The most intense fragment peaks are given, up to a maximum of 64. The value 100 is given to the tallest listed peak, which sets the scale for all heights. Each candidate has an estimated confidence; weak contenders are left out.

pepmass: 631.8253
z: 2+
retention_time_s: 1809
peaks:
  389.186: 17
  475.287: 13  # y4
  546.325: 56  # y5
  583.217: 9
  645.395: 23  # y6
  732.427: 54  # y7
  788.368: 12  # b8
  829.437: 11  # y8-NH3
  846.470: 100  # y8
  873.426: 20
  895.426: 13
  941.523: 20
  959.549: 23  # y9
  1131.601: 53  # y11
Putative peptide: MGDLNSVAQISK
Probability: 99%
Molecular formula: C52H91N15O19S; Precursor error: +1.9 ppm; Matched intensity: 81%; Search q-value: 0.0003; Measured neutral mass: 1261.636 Da; Order taken from the database: G2-D3, Q9-K12

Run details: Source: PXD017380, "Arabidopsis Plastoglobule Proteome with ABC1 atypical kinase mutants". Sample species: Arabidopsis thaliana. Experimental condition: strain: Col-0; time: 2.5 weeks growth; medium: soil, 16 hour photoperiod. Cleavage enzyme: trypsin. These spectra were measured on Q Exactive.